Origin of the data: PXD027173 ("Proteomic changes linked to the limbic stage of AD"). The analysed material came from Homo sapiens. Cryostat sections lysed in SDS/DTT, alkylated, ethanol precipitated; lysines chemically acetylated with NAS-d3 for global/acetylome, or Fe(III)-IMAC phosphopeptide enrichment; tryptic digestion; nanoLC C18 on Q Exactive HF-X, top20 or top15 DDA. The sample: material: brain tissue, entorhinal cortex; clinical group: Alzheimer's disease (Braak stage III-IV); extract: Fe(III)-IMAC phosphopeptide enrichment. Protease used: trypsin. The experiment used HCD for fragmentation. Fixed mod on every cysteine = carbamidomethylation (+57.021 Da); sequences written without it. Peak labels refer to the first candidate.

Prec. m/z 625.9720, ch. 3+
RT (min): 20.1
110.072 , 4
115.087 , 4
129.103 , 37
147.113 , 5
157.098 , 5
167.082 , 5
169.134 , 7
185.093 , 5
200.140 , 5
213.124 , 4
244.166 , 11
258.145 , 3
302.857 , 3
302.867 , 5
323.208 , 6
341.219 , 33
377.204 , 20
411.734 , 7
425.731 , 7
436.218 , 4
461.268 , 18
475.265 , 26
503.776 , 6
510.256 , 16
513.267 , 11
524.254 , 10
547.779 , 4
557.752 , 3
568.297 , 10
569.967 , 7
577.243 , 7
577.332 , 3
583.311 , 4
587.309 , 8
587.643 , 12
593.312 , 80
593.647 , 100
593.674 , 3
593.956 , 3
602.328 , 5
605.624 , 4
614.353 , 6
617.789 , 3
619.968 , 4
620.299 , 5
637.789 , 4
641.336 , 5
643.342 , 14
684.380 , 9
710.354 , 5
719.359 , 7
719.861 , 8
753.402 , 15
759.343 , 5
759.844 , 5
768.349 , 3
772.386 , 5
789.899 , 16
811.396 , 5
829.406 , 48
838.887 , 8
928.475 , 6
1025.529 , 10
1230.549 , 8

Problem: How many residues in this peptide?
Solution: A total of 19 residues.

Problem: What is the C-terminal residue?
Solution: K = lysine.

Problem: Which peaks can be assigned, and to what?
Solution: 147.11 [y1]; 244.17 [y2]; 341.22 [y3]; 643.34 [y7]; 772.39 [y8]; 829.41 [y9]; 928.48 [y10]; 1025.53 [y11]; 513.27 [y11++]; 838.89 [y17++]; 200.14 [b2]; 684.38 [b7]; 524.25 [b10++]; 768.35 [b16++]; 129.10 [y1-H2O]; 323.21 [y3-H2O]; 811.40 [y9-H2O]; 547.78 [y12-H3PO4++]; 789.90 [y17-H3PO4++]; 753.40 [b8-H3PO4]; 377.20 [b8-H3PO4++]; 425.73 [b9-H3PO4++]; 475.27 [b10-H3PO4++]; 503.78 [b11-H3PO4++]; 568.30 [b12-H3PO4++]; 719.36 [b16-H3PO4++]; 759.34 [b16-H2O++]; 593.31 [precursor-H3PO4+++]; 619.97 [precursor-H2O+++]; 620.30 [precursor-NH3+++]; 157.10 [int(VG)]; 167.08 [int(SP-H2O)]; 185.09 [int(SP)]; 593.65 [precursor-H3PO4+++ iso1]; 719.86 [b16-H3PO4++ iso1]; 759.84 [b16-H2O++ iso1]

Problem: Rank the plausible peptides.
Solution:
- AKSRSPGS(ph)PVGEGTGSPPK 95%